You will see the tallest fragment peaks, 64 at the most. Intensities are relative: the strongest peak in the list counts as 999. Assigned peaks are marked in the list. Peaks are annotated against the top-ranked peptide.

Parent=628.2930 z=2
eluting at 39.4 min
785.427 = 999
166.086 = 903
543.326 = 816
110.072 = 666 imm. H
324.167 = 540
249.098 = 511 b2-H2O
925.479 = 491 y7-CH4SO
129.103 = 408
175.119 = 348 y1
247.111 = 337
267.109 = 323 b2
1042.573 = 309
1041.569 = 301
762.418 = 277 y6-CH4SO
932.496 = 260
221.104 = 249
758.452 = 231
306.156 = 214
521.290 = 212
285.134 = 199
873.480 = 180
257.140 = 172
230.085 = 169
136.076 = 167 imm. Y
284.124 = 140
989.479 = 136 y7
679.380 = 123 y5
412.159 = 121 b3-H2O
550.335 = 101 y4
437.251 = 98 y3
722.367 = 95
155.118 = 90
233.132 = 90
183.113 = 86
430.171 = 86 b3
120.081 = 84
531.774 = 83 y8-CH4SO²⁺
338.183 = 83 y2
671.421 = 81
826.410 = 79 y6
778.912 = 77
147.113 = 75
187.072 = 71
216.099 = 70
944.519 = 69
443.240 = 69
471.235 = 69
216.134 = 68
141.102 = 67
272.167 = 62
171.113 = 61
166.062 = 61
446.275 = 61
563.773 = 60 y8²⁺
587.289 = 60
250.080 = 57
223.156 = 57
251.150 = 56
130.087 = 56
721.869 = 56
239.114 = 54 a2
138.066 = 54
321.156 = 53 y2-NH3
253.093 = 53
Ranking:
* EHYM(ox)ELVYR | 0.99
Mods: oxidation on M4; Formula: C56H82N14O17S; Precursor error: +0.9 ppm; Bond coverage: 8 of 8; Species: Homo sapiens; Observed mass: 1254.571 Da
Probable second peptide in the scan: SVHFPGQAVGTR (2+), giving b3 324.17, b4 471.24, y8 785.43, y9 932.50

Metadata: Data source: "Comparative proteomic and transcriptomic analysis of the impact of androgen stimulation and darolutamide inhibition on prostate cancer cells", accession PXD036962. The sample analysed here came from Homo sapiens. The sample: strain: VCaP; material: prostate cancer cell line. Proteolytic enzyme: trypsin. MS2 spectra: HCD, acquired on Q Exactive Plus.